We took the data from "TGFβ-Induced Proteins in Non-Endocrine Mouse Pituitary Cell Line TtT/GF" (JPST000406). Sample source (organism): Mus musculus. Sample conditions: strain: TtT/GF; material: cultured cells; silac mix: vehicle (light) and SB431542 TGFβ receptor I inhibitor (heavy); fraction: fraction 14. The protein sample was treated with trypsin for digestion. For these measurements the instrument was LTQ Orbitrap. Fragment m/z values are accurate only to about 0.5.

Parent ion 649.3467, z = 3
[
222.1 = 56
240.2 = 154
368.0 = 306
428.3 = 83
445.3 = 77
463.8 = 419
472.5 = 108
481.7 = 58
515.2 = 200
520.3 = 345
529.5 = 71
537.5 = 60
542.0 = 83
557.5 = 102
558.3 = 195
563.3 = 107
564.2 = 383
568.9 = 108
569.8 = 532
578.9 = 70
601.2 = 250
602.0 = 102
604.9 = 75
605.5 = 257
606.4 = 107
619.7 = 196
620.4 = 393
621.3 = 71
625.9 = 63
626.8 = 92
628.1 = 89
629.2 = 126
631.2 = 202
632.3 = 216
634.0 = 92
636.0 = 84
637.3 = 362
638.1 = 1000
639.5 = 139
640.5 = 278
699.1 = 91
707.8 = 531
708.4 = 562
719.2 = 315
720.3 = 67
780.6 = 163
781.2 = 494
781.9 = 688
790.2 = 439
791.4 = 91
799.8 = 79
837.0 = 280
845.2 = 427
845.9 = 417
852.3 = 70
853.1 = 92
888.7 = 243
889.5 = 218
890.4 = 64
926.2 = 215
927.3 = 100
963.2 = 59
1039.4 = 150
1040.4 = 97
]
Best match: QQQFNVQALVAVGDHASK(+6), probability 99%
Modified residues: a heavy SILAC label on K18 | Theoretical neutral mass: 1945.0113 Da | Precursor mass error: +3.6 ppm | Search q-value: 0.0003 | Source protein: Aspartate--tRNA ligase, cytoplasmic (Dars1, Q922B2) | Position in protein: 82-99 | Protein's organism: Mus musculus | Observed mass: 1945.018 Da
Annotated peaks: 222.1 (y2-H2O); 240.2 (y2); 445.3 (y9^2+); 472.5 (y14^3+ or b8^2+); 515.2 (b4-NH3); 520.3 (b9-H2O^2+); 529.5 (b9^2+); 537.5 (y11^2+); 563.3 (y5); 564.2 (y16^3+); 569.8 (b10-H2O^2+); 578.9 (b10^2+); 605.5 (b11-H2O^2+); 620.4 (y6); 621.3 (y6 13C); 629.2 (b5-NH3); 708.4 (y14^2+); 719.2 (y7); 720.3 (y7 13C); 781.2 (y15^2+); 790.2 (y8); 791.4 (y8 13C); 845.9 (y16^2+)